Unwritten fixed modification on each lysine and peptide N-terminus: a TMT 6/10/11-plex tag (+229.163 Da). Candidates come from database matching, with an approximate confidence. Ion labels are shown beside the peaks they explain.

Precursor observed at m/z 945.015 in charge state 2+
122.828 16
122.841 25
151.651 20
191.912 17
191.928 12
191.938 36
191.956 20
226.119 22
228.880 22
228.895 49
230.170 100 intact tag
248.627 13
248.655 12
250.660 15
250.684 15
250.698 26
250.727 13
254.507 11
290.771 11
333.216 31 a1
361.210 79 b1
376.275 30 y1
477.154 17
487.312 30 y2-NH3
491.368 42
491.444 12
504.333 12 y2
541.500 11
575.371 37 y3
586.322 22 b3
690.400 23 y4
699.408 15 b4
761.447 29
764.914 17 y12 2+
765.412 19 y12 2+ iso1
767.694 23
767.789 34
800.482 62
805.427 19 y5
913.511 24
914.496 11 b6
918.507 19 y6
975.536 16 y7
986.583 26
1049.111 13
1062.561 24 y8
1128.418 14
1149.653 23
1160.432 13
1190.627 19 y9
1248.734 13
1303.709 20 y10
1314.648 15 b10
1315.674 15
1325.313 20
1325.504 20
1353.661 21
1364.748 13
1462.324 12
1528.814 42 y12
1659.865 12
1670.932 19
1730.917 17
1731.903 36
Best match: MPQLQSGLDDAQK, 0.99
PTMs: only the fixed ones | Formula: C75[13C]8H139N19[15N]2O26S | Monoisotopic mass: 1888.0130 Da | Bond coverage: 11 of 12 | Measured neutral mass: 1888.015 Da | Residues whose order the peaks leave open: P2-Q3

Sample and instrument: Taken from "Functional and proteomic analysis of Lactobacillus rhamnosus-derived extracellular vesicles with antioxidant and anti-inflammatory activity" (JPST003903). Species of origin: Lacticaseibacillus rhamnosus. Sample conditions: strain: BS-Pro-8 (KCTC 15876BP); material: bacterial vesicles (extracellular vesicles and cell-derived vesicles, pooled); method: TMT 6-plex, nano-LC C18, Orbitrap Exploris 480; tmt channels: extracellular vesicles and cell-derived vesicles. The enzyme used for digestion was trypsin. Fragmentation = HCD.